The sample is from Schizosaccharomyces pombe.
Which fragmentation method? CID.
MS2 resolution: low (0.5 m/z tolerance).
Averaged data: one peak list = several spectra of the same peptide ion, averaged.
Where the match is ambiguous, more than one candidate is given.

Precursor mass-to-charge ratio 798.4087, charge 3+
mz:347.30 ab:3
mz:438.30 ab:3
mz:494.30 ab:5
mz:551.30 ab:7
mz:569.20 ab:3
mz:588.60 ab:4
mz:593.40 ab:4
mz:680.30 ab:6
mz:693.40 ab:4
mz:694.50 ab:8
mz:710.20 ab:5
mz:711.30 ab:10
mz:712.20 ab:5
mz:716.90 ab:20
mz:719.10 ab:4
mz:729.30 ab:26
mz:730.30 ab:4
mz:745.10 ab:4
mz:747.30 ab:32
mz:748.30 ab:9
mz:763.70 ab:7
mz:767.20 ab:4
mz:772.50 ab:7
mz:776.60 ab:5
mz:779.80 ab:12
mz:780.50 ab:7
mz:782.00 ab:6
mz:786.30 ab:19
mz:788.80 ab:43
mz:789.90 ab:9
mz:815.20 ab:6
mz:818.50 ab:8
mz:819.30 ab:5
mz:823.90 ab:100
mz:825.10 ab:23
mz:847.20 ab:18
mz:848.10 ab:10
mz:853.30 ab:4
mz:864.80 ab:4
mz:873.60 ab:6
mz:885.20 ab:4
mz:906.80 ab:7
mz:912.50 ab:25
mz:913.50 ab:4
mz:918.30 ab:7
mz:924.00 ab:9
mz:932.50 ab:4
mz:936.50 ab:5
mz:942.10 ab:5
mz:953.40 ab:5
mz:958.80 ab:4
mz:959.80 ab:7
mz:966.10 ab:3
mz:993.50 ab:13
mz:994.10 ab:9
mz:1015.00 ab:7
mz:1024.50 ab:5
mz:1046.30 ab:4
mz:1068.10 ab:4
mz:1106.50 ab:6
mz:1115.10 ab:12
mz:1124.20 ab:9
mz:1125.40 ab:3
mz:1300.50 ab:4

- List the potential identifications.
  GTTSEATVAPTIQEAIETVM[+15.9949]SIK, probability 0.99

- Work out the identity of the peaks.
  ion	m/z
y4+	494.30
y5+	593.40
y6+	694.50
b8-H2O+ or b15++	729.30
b8+	747.30
b8+ M+1	748.30
b16++	786.30
y14++	788.80
b9+	818.50
y15++	823.90
y16++	873.60
y17++	924.00
y8+	936.50
y18++	959.80
b22-H2O++	1115.10
b22++	1124.20

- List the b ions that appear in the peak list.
  b8, b9, b16 and b22.

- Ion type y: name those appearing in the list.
  y4, y5, y6, y8, y14, y15, y16, y17 and y18.

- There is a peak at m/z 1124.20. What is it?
  That's b22++ at m/z 1124.20, in other words the first 22 residues (GTTSEATVAPTIQEAIETVMSI), charge 2+.

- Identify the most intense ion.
  The ion y15++ accounts for m/z 823.90: the last 15 residues (APTIQEAIETVMSIK), charge 2+.